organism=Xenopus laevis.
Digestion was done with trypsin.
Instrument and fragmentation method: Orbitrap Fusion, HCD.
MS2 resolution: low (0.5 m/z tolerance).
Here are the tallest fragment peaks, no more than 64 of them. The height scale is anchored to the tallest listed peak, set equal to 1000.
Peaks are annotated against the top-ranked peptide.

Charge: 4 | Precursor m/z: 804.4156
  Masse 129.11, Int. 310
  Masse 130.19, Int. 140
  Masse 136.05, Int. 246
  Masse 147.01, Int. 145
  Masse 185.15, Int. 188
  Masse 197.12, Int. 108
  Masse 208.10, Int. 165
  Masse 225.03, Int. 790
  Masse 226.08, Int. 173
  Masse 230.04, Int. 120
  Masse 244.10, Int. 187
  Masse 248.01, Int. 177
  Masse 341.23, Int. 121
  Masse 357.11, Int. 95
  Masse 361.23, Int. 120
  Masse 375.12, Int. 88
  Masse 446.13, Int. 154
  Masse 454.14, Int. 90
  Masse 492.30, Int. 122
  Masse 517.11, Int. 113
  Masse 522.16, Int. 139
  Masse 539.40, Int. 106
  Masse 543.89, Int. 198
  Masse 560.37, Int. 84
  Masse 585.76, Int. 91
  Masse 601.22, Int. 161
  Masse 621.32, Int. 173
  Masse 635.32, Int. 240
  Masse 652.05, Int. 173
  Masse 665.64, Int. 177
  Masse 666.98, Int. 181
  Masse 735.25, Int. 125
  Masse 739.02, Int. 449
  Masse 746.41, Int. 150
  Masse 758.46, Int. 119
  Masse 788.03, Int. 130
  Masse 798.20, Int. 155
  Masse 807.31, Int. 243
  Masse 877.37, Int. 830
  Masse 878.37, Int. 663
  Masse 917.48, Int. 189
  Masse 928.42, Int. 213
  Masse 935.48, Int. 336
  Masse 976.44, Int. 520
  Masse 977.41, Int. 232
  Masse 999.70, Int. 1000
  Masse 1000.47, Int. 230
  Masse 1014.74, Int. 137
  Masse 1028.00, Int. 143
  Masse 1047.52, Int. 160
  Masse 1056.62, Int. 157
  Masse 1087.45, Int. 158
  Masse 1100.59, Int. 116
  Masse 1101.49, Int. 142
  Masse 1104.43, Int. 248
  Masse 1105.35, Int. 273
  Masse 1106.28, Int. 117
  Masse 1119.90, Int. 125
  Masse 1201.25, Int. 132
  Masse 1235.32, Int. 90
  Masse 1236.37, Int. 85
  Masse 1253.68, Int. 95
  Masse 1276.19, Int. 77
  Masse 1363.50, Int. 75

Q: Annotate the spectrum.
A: 999.70 -> b17++ or y17++, 877.37 -> y8+, 225.03 -> b2+, 976.44 -> y9+, 739.02 -> b13++, 935.48 -> b16++, 129.11 -> y1-H2O+, 1104.43 -> y10+, 136.05 -> Imm-Y, 635.32 -> b6+, 977.41 -> y9+ 13C, 248.01 -> y2+, 621.32 -> y5+, 1087.45 -> y10-NH3+ or b10+, 147.01 -> y1+, 522.16 -> b5+, 735.25 -> y6+, 1119.90 -> b19++, 492.30 -> y4+, 361.23 -> y3+, 230.04 -> y2-H2O+, 197.12 -> a2+

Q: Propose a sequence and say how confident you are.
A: SHPSILKIPNELFYDNELQVAANEMITK
Confidence: confident
Next best: n/a

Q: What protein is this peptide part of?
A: RNA helicase (XELAEV_18012344mg, A0A974DNL4), residues 771 to 798 (other genes whose proteins hold it: 1).